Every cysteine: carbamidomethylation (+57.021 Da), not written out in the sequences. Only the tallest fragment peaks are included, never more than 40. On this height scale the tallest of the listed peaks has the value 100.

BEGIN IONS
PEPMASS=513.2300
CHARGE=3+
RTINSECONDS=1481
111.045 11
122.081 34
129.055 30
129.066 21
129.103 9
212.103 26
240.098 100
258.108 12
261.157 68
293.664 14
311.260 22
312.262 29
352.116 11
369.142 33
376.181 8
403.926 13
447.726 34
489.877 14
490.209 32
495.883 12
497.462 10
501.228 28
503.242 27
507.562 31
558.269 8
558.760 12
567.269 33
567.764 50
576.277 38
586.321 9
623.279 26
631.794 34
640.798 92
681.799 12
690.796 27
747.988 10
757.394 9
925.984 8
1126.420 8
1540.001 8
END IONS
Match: EQEQEHNGPLDNK, 90%
PTMs: none
Elemental formula: C62H96N20O26
Monoisotopic mass: 1536.6805 Da
Error: -8.0 ppm
Share of listed intensity explained: 58%
Backbone bonds with an ion: 6 of 12
Protein: SRSF protein kinase 1 (SRPK1, Q96SB4)
Protein positions: 458-470
Measured neutral mass: 1536.668 Da
Residues whose order the peaks leave open: E1-Q2, Q4-E5, H6-G8, P9-L10, N12-K13
Marked peaks:
| m/z | ion |
|---|---|
| 261.16 | y2 |
| 376.18 | y3 |
| 586.32 | y5 |
| 293.66 | y5^2 |
| 447.73 | y8^2 |
| 576.28 | y10^2 |
| 640.80 | y11^2 |
| 258.11 | b2 |
| 129.10 | y1-H2O |
| 503.24 | y9-H2O^2 |
| 567.27 | y10-H2O^2 |
| 567.76 | y10-NH3^2 |
| 631.79 | y11-H2O^2 |
| 240.10 | b2-H2O |
| 369.14 | b3-H2O |
| 507.56 | prec-NH3^3 |

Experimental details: Biological source: Homo sapiens. The fragmentation method was HCD.